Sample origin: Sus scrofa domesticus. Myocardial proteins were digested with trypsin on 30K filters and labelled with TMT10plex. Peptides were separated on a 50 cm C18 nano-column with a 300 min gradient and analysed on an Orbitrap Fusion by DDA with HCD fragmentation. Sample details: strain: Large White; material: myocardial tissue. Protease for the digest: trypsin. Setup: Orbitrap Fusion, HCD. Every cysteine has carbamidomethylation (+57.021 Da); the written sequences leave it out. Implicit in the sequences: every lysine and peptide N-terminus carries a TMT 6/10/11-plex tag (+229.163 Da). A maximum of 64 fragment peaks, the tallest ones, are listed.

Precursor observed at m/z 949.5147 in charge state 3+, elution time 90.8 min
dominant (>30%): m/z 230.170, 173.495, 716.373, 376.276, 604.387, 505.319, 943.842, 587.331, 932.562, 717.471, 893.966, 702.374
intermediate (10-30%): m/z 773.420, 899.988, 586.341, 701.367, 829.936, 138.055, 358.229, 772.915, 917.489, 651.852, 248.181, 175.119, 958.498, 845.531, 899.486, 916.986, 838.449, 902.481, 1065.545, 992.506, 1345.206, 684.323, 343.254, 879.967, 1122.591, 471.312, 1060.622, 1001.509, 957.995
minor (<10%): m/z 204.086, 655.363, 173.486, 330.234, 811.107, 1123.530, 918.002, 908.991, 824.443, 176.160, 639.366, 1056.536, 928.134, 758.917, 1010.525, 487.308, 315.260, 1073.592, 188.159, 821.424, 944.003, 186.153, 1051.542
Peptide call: QLDDKDEEINQQSQLVEK (prob. 0.99)
Monoisotopic mass: 2845.5278 Da
Explained intensity: 64%
Backbone bonds with an ion: 16 of 17
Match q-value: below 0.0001
Precursor neutral mass: 2845.522 Da
Residues the ladder does not order: K5-D6
Fragment ions: intact tag at 230.170, a1 at 330.234, b1 at 358.229, y1 at 376.276, b2 at 471.312, y2-H2O at 487.308, y2 at 505.319, b3 at 586.341, b6^2 at 587.331, y3 at 604.387, b7^2 at 651.852, b4 at 701.367, b8^2 at 716.373, y4 at 717.471, b9^2 at 772.915, b9^2 iso1 at 773.420, b10-NH3^2 at 821.424, b10^2 at 829.936, y5 at 845.531, b11^2 at 893.966, y6 at 932.562, p-NH3^3 at 943.842, b12^2 at 957.995, b12^2 iso1 at 958.498, b13-H2O^2 at 992.506, b13^2 at 1001.509, b14-H2O^2 at 1056.536, y7 at 1060.622, b14^2 at 1065.545, y14^2 at 1073.592, y15-NH3^2 at 1122.591